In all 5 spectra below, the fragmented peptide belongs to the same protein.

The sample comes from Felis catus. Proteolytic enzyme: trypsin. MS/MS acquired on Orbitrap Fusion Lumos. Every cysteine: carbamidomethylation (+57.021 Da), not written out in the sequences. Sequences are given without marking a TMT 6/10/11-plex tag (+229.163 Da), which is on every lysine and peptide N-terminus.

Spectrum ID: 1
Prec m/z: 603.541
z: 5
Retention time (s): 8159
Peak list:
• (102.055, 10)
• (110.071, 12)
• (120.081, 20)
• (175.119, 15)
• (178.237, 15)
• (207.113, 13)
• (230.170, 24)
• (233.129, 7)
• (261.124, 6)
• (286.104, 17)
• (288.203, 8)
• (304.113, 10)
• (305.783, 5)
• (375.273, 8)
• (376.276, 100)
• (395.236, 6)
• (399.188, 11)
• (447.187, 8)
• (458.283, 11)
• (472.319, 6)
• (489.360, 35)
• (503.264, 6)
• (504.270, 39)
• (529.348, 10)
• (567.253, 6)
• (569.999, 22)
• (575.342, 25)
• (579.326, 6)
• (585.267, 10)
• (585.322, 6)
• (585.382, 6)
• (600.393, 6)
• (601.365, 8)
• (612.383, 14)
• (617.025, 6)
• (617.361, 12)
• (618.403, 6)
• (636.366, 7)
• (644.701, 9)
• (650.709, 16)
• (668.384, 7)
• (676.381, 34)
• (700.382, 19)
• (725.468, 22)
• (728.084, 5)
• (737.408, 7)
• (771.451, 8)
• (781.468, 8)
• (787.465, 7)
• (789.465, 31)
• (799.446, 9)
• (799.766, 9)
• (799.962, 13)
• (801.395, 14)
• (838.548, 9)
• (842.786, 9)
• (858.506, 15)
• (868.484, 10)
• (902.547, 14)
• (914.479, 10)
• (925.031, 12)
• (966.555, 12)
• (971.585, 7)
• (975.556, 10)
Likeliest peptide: IDQNIEELKGHLTPYADELK (prob. 99%)
Peak annotations:
- immonium E, 102.055
- immonium H, 110.071
- tag ion, 230.170
- y1, 376.276
- internal PYAD, 447.187
- b2, 458.283
- y2, 489.360
- b11+++, 579.326
- y3-H2O, 600.393
- b12+++, 617.025
- b12+++ isotope, 617.361
- y3, 618.403
- b13+++, 650.709
- b4, 700.382
- b15+++, 737.408
- b9++, 771.451
- b10++, 799.962
- b11++, 868.484
- b12++, 925.031
- b13-H2O++, 966.555
- b13++, 975.556

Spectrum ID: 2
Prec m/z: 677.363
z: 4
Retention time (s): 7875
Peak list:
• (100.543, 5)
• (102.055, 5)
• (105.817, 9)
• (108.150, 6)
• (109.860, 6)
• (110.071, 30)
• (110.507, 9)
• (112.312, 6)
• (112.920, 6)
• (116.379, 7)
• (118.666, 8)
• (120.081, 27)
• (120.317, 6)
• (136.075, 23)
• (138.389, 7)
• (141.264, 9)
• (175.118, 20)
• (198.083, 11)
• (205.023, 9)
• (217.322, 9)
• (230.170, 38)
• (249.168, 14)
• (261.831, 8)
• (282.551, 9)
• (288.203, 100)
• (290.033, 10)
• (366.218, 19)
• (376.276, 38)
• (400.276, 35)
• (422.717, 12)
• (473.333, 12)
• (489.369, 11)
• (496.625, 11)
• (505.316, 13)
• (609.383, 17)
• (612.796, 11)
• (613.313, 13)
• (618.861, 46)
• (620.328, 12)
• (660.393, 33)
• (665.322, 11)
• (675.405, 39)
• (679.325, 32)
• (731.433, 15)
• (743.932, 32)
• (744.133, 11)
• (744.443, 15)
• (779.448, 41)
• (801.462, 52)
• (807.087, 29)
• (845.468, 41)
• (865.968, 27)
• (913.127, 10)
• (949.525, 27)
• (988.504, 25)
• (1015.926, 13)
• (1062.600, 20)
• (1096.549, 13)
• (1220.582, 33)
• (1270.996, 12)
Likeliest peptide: LGPYAGGMEDHLSFLEKDLR (prob. 99%)
Peak annotations:
- immonium E, 102.055
- immonium H, 110.071
- immonium F, 120.081
- immonium Y, 136.075
- y1, 175.118
- tag ion, 230.170
- y2, 288.203
- b2, 400.276
- y8++, 618.861
- b4, 660.393
- y9++, 675.405
- b11++, 679.325
- b5, 731.433
- y10++, 743.932
- b18+++, 807.087
- b7, 845.468
- y12++, 865.968
- y15++, 988.504
- y17-H2O++, 1096.549
- b10, 1220.582

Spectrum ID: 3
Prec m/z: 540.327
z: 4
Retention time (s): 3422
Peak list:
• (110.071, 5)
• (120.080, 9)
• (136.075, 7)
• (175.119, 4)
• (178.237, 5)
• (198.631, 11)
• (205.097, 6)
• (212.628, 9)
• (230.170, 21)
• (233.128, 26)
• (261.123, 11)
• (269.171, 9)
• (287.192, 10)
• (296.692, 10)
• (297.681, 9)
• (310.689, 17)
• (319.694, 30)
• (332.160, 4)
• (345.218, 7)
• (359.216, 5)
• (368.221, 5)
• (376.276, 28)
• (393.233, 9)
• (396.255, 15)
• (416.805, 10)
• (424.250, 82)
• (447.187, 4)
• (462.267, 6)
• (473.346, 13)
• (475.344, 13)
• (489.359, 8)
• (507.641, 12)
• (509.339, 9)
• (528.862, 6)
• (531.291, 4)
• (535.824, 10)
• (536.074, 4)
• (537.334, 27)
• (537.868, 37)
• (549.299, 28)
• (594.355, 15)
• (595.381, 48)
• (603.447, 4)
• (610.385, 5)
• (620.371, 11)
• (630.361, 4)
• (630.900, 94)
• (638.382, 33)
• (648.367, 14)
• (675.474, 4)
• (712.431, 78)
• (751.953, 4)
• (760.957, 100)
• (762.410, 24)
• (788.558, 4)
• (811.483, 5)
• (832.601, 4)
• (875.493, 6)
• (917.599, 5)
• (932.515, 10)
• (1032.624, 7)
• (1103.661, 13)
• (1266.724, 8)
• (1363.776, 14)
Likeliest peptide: GHLTPYADELKVK (prob. 99%)
Peak annotations:
- immonium H, 110.071
- immonium Y, 136.075
- b2++, 212.628
- tag ion, 230.170
- internal PY-CO, 233.128
- internal PY, 261.123
- b3++, 269.171
- b1, 287.192
- b4-H2O++, 310.689
- b4++, 319.694
- internal PYA, 332.160
- b5-H2O++, 359.216
- b5++, 368.221
- y1, 376.276
- a2, 396.255
- y3++, 416.805
- b2, 424.250
- internal PYAD, 447.187
- y4++, 473.346
- y2, 475.344
- y9+++, 507.641
- a3, 509.339
- y5-H2O++, 528.862
- precursor-H2O++++, 535.824
- precursor-NH3++++, 536.074
- b3, 537.334
- y5++, 537.868
- y6++, 595.381
- a4, 610.385
- b4-H2O, 620.371
- y7++, 630.900
- b4, 638.382
- y8++, 712.431
- y9-H2O++, 751.953
- y9++, 760.957
- y10++, 811.483
- y3, 832.601

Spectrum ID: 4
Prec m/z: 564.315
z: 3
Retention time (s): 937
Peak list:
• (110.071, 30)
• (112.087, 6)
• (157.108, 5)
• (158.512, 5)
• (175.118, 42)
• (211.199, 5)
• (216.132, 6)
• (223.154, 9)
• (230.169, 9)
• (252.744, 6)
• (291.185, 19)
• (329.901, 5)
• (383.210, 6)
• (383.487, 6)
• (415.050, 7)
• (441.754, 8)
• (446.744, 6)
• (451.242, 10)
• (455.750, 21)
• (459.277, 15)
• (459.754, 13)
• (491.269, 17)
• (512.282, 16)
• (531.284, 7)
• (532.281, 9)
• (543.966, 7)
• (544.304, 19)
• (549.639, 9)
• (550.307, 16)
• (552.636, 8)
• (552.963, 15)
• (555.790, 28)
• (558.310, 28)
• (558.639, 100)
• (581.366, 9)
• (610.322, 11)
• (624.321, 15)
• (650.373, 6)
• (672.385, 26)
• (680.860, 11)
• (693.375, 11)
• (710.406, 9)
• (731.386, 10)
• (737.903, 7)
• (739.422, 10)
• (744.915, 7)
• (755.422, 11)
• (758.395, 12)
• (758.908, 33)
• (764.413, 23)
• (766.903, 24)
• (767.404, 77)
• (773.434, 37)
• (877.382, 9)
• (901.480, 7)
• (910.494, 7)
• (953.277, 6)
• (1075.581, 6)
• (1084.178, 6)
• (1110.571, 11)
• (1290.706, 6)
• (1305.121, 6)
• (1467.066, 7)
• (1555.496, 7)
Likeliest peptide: TQVNTHAEHLRR (prob. 99%)
Peak annotations:
- immonium H, 110.071
- immonium R-NH3, 112.087
- y1-H2O, 157.108
- y1, 175.118
- tag ion, 230.169
- y4++, 291.185
- b6-H2O++, 446.744
- y7-NH3++, 451.242
- b6++, 455.750
- b2, 459.277
- y7++, 459.754
- b7++, 491.269
- b8++, 555.790
- precursor-H2O+++, 558.310
- precursor-NH3+++, 558.639
- y4, 581.366
- b9++, 624.321
- b4, 672.385
- b10++, 680.860
- y5-NH3, 693.375
- y5, 710.406
- b5-H2O, 755.422
- b11++, 758.908
- y6-NH3, 764.413
- b5, 773.434
- y7-NH3, 901.480
- b6, 910.494
- b8, 1110.571

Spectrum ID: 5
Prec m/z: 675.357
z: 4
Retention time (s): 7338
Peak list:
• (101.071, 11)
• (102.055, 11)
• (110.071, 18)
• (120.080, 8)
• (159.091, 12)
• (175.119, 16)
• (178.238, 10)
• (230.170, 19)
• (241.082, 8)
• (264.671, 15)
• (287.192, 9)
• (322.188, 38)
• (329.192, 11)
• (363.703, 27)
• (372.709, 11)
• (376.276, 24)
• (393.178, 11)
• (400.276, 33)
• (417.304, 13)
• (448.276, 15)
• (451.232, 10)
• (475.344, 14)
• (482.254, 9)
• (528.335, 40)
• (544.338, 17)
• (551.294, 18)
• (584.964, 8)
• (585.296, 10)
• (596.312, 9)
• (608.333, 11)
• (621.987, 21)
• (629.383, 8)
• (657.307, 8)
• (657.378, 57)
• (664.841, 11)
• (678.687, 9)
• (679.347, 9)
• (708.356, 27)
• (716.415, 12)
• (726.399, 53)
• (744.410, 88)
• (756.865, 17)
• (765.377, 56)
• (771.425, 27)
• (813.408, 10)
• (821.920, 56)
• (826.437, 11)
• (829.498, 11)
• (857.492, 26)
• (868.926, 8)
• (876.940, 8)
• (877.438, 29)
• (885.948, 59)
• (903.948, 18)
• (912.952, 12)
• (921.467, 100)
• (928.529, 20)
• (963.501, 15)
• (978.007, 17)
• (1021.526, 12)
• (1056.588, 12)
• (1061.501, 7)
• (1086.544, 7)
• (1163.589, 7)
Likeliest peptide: GLQESLAQLNSHLDRQVEEFR (prob. 99%)
Peak annotations:
- immonium Q, 101.071
- immonium E, 102.055
- immonium H, 110.071
- immonium F, 120.080
- y1, 175.119
- tag ion, 230.170
- b1, 287.192
- y2, 322.188
- b2, 400.276
- y3, 451.232
- y7++, 482.254
- b3, 528.335
- y9++, 596.312
- a4, 629.383
- b4, 657.378
- y10++, 664.841
- y5, 679.347
- y11++, 708.356
- a5, 716.415
- b5-H2O, 726.399
- b5, 744.410
- y12-NH3++, 756.865
- y12++, 765.377
- y13-NH3++, 813.408
- y13++, 821.920
- a6, 829.498
- b6, 857.492
- y14-H2O++, 876.940
- y14-NH3++, 877.438
- y14++, 885.948
- y15-NH3++, 912.952
- y15++, 921.467
- b7, 928.529
- y7, 963.501
- y16++, 978.007
- y17++, 1021.526
- b8, 1056.588
- y8-NH3, 1061.501

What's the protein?
Apolipoprotein A-IV (APOA4, M3W955).

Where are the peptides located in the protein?
TQVNTHAEHLRR (144-155), IDQNIEELKGHLTPYADELK (190-209), GHLTPYADELKVK (199-211), GLQESLAQLNSHLDRQVEEFR (284-304), LGPYAGGMEDHLSFLEKDLR (329-348).

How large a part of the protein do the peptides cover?
Of the 382 residues in the protein, the peptides cover 75, or 20%.